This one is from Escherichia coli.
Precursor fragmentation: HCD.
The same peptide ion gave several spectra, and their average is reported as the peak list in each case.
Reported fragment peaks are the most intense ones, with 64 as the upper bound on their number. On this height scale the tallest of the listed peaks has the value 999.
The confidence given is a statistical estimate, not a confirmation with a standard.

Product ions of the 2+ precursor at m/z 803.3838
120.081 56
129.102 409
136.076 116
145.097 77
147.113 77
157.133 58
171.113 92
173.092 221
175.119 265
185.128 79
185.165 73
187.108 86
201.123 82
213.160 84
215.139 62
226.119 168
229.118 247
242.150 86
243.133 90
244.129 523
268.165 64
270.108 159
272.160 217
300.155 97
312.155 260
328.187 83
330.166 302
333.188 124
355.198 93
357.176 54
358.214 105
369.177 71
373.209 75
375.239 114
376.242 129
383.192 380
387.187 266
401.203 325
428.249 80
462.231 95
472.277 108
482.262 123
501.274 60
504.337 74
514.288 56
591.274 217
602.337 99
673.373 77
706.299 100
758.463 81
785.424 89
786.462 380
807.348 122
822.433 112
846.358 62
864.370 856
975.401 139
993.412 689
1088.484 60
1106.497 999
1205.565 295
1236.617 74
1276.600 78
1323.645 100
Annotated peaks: int(TA-CO) = 145.097, int(AV) = 171.113, int(TA) = 173.092, y1 = 175.119, int(VL-CO) = 185.165, a2 = 201.123, int(VL) = 213.160, int(LE-CO) = 215.139, b2 = 229.118, int(LE) = 243.133, int(TAV) = 272.160, int(LEG) = 300.155, b3-H2O = 312.155, b3 = 330.166, y3 = 333.188, a4 = 373.209, b4-H2O = 383.192, int(DTAV) = 387.187, b4 = 401.203, y4 = 462.231, b5-H2O = 482.262, y5 = 591.274, y6 = 706.299, y7 = 807.348, y8-H2O = 846.358, y8 = 864.370, y9-H2O = 975.401, y9 = 993.412, y10-H2O = 1088.484, y10 = 1106.497, y11 = 1205.565, y12 = 1276.600
Proposed peptides:
1. LDTAVLEGTDEESAR (prob. 0.99)
Calculated mass: 1604.7530 Da
Protein match: Magnesium-transporting ATPase, P-type 1 (mgtA, P0ABB8)
Protein positions: 417-431